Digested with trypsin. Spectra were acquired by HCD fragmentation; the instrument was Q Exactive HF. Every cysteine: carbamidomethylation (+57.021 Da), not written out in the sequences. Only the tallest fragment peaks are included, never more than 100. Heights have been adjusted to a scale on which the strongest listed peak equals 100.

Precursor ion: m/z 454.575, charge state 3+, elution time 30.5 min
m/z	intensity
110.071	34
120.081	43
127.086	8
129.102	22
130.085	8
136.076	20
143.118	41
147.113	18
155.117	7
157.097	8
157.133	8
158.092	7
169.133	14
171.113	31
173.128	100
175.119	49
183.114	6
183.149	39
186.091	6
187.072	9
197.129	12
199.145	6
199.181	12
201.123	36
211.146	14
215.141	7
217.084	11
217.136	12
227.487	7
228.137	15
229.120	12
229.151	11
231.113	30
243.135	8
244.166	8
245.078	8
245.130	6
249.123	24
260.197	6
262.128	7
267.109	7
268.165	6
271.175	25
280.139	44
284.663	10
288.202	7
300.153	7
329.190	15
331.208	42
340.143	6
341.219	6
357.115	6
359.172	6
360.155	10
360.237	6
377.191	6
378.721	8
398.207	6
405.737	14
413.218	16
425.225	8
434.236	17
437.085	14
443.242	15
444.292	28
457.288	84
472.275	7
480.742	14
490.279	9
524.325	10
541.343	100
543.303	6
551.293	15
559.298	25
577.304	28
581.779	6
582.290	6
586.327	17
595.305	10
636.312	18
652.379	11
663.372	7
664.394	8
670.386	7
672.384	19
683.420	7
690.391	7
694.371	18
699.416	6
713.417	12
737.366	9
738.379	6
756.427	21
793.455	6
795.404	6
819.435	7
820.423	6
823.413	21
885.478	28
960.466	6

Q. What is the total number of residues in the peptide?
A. A total of 12 residues.

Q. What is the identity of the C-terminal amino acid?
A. Lysine, symbol K.

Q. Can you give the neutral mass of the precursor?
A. Multiplying (m/z − 1.00728) by 3 gives a neutral mass of 1360.703 Da.

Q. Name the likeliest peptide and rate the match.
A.
  EFTVEGLEPGRK (confidence 99%)

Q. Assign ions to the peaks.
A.
| m/z | ion |
|---|---|
| 147.11 | y1+ |
| 360.24 | y3+ |
| 457.29 | y4+ |
| 229.15 | y4++ |
| 586.33 | y5+ |
| 699.42 | y6+ |
| 756.43 | y7+ |
| 378.72 | y7++ |
| 885.48 | y8+ |
| 443.24 | y8++ |
| 543.30 | y10++ |
| 129.10 | y1-H2O+ |
| 130.09 | y1-NH3+ |
| 284.66 | y5-H2O++ |
| 434.24 | y8-H2O++ |
| 360.16 | b3-H2O+ |
| 249.12 | a2+ |
| 300.15 | int(EGL) |
| 120.08 | immonium F |
Probable second peptide in the scan: AAHPLSIEPIGVR, charge 3, m/z 453.93; its peaks: y1+ 175.12, b3+ 280.14, y3+ 331.21, b4+ 377.19, y4+ 444.29, b5+ 490.28, y5+ 541.34, y6+ 670.39, b7+ 690.39, b8+ 819.44